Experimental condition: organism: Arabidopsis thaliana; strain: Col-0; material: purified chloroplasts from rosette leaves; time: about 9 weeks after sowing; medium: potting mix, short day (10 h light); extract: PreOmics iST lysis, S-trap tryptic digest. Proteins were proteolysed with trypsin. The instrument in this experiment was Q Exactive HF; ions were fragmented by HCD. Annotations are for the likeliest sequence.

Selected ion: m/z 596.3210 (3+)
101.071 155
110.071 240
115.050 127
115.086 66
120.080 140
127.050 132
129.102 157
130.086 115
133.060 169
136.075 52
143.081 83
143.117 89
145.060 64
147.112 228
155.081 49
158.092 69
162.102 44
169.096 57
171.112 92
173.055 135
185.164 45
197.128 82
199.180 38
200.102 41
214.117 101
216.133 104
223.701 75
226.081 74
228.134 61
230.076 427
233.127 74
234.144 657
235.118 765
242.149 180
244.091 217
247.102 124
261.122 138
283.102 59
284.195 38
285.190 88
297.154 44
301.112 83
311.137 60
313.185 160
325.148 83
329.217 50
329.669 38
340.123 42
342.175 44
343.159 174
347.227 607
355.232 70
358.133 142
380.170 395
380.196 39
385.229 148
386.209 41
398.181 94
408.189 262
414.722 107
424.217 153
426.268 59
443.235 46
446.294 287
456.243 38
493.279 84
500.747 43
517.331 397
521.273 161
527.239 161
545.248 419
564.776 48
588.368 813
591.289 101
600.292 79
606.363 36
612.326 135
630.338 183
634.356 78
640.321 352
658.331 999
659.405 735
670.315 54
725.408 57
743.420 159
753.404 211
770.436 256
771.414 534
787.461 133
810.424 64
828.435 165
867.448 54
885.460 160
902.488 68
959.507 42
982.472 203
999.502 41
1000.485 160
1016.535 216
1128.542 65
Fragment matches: 101.071 is immonium Q, 110.071 is immonium H, 115.050 is int. GG, 115.086 is int. AA-CO, 120.080 is immonium F, 129.102 is y1-H2O, 130.086 is y1-NH3, 136.075 is immonium Y, 143.081 is int. AA, 143.117 is int. LG-CO, 145.060 is int. GD-CO, 147.112 is y1, 171.112 is int. LG, 173.055 is int. GD, 200.102 is int. QA, 214.117 is int. AAA, 216.133 is y2-H2O, 228.134 is int. LGG, 230.076 is int. GGD, 233.127 is int. PY-CO, 234.144 is y2, 235.118 is b2, 242.149 is int. AAV, 244.091 is int. DQ, 261.122 is int. PY, 284.195 is int. LLG, 301.112 is int. GDQ, 311.137 is int. YF, 313.185 is int. AAAV, 329.217 is y3-H2O, 329.669 is b5++, 342.175 is int. QAAA, 343.159 is int. LGGD, 347.227 is y3, 355.232 is int. AAVL, 358.133 is int. GGDQ, 380.170 is b3-H2O, 385.229 is y8-H2O++, 386.209 is b6++, 398.181 is b3, 408.189 is int. PYF, 414.722 is b7++, 424.217 is int. YFL, 443.235 is b8++, 446.294 is y4, 500.747 is b9++, 517.331 is y5, 521.273 is int. PYFL, 527.239 is b4-H2O, 545.248 is b4, 564.776 is b10++, 588.368 is y6, 591.289 is b11-H2O++, 600.292 is b11++, 630.338 is a5, 634.356 is int. PYFLL, 640.321 is b5-H2O, 658.331 is b5, 659.405 is y7, 743.420 is a6, 753.404 is b6-H2O, 770.436 is y8-NH3, 771.414 is b6, 787.461 is y8, 810.424 is b7-H2O, 828.435 is b7, 867.448 is b8-H2O, 885.460 is b8, 902.488 is y9, 959.507 is y10, 982.472 is b9-H2O, 999.502 is y11-NH3, 1000.485 is b9, 1016.535 is y11, 1128.542 is b10
Candidate: HPYFLLGGDQAAAVLSK
Est. probability: 99%
Mods: none
Chemical formula: C83H127N21O23
Calculated mass: 1785.9414 Da
Explained intensity: 89%
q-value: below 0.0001
Neutral mass: 1785.941 Da